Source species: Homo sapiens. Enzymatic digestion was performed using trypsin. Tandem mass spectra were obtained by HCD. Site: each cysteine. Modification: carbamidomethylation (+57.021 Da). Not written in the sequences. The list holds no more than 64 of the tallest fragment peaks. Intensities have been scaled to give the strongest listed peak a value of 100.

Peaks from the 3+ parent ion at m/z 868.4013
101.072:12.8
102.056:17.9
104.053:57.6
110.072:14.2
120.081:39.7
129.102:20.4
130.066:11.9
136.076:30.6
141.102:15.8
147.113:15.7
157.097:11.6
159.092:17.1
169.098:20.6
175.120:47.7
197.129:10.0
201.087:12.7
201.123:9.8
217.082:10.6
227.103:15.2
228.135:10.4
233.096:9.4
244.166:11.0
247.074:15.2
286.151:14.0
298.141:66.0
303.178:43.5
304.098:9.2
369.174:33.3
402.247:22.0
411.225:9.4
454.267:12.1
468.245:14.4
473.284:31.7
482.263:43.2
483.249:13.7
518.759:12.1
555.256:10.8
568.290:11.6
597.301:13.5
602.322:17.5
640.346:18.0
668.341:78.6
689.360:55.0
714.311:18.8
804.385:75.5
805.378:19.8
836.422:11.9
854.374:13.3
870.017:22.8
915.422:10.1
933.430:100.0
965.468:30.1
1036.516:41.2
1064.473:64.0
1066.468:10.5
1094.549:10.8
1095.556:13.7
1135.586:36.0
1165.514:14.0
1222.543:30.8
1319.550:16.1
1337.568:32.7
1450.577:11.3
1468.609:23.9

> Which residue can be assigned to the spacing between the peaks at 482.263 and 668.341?
The match is tryptophan (W): gap 186.078, residue mass 186.079.

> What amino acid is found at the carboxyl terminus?
Arginine, written R.

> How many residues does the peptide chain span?
Number of residues: 24.

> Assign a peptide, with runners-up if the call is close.
APEALWPAEAVMDGTMEDSEAVQR (confidence 0.99)

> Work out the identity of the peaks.
101.072,immonium Q
102.056,immonium E
104.053,immonium M
141.102,a2+
159.092,immonium W
169.098,b2+
175.120,y1+
201.087,internal-EA
217.082,internal-SE
227.103,internal-PE
228.135,internal-VQ
233.096,internal-TM
247.074,internal-MD
286.151,y2-NH3+
298.141,b3+
303.178,y2+
304.098,internal-MDG
369.174,b4+
402.247,y3+
411.225,internal-PEAL
454.267,a5+
468.245,internal-PAEAV
473.284,y4+
482.263,b5+
597.301,internal-PEALW
602.322,y5+
640.346,a6+
668.341,b6+
689.360,y6+
804.385,y7+
915.422,y8-H2O+
933.430,y8+
965.468,b9+
1036.516,b10+
1064.473,y9+
1135.586,b11+
1165.514,y10+
1222.543,y11+
1319.550,y12-H2O+
1337.568,y12+
1468.609,y13+

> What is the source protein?
Ankyrin repeat domain-containing protein 2 (ANKRD2, Q9GZV1), residues 17 to 40.

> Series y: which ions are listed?
y1, y2, y3, y4, y5, y6, y7, y8, y9, y10, y11, y12 and y13.

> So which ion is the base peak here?
The peak at m/z 933.430 belongs to y8+, i.e. the last 8 residues (EDSEAVQR), charge 1+.

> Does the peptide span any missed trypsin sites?
No missed cleavages.